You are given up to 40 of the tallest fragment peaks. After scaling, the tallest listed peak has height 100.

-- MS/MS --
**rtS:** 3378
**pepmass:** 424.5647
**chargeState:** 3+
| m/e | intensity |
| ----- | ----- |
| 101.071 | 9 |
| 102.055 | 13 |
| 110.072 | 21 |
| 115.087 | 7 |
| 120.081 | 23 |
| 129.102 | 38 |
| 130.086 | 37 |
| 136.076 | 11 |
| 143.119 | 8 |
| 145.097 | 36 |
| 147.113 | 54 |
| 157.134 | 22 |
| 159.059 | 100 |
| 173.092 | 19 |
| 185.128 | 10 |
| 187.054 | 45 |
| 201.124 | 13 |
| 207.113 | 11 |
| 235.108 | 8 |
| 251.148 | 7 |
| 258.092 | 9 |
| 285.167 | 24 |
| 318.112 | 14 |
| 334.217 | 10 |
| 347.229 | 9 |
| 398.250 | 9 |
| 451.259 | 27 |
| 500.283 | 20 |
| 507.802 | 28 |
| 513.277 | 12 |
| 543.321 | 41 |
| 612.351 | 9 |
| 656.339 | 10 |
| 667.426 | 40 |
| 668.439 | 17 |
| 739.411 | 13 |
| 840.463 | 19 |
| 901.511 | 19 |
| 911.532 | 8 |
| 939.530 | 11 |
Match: DAALVVAEAVADK - 90%
Modifications: none | Monoisotopic mass: 1270.6769 Da | Mass error: -3.6 ppm | Intensity explained: 35% | Organism: Mus musculus | Precursor neutral mass: 1270.672 Da | Order not shown by the fragments: D1-A2, V5-A9, A11-D12
Marked peaks:
- imm. E, 102.055
- y_1-18, 129.102
- y_1-17, 130.086
- y_1, 147.113
- y_9(2+), 451.259
- y_10(2+), 507.802
- y_11(2+), 543.321
- b_9, 840.463
- y_9, 901.511
- a_10, 911.532
- b_10, 939.530

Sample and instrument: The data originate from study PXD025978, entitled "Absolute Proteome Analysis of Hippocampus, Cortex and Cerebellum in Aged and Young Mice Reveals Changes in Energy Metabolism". This one is from Mus musculus. Sample details: strain: C57BL/10J; extract: SDS lysate, MED FASP LysC and trypsin digest. Cleaved with trypsin. The instrument was Q Exactive HF, and the fragmentation method was HCD.